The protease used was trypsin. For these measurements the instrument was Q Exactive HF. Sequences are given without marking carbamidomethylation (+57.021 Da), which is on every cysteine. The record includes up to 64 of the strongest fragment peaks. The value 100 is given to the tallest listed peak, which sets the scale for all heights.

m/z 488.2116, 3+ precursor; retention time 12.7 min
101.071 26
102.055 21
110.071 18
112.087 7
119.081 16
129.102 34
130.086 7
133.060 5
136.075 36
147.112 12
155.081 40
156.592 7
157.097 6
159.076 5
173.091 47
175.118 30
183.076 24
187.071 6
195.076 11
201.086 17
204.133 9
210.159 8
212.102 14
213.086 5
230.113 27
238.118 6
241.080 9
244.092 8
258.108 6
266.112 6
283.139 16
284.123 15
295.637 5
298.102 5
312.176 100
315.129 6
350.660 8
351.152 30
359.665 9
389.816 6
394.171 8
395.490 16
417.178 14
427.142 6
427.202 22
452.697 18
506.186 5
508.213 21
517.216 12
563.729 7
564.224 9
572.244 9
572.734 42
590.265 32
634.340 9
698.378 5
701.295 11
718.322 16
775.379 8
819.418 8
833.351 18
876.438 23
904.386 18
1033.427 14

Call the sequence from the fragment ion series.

Precursor at m/z 488.2116 and 3+, hence neutral mass 1461.613 Da.

From a start of water plus a proton (19.018), the y ions read from the C-terminal end:
y1 175.118: +156.100 = R
y2 312.176: +137.058 = H
y3 427.202: +115.026 = D
y4 590.265: +163.063 = Y
y5 718.322: +128.057 = Q
y6 833.351: +115.029 = D
y7 904.386: +71.035 = A
y8 1033.427: +129.041 = E
MH+ exceeds the last y ion by 429.19, corresponding to a stretch that the mass alone does not identify

Together the steps give <429.19>EADQYDHR, with each open stretch written as its mass.

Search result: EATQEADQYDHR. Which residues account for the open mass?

429.19 Da is EATQ, whose residues add up to 429.186.
Calculated mass 1461.612 Da; observed 1461.613 Da.

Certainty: almost certain
Peak assignments: 312.176 y2 | 173.091 a2 | 572.734 y9-NH3²⁺ | 136.075 imm. Y | 590.265 y4 | 351.152 y5-NH3²⁺ | 175.118 y1 | 230.113 internal TQ | 101.071 imm. Q | 183.076 b2-H2O | 427.202 y3 | 102.055 a1 | 508.213 y8-H2O²⁺ | 452.697 y7²⁺ | 110.071 imm. H | 904.386 y7 | 833.351 y6 | 201.086 b2 | 718.322 y5 | 284.123 b3-H2O | 1033.427 y8 | 417.178 y6²⁺ | 212.102 internal TQ-H2O | 517.216 y8²⁺ | 701.295 y5-NH3 | 359.665 y5²⁺ | 572.244 y9-H2O²⁺ | 244.092 internal DQ | 350.660 y5-H2O²⁺ | 156.592 y2²⁺ | 112.087 imm. R-NH3 | 258.108 internal QE | 315.129 internal ADQ | 187.071 internal AD | 159.076 internal AD-CO | 295.637 y4²⁺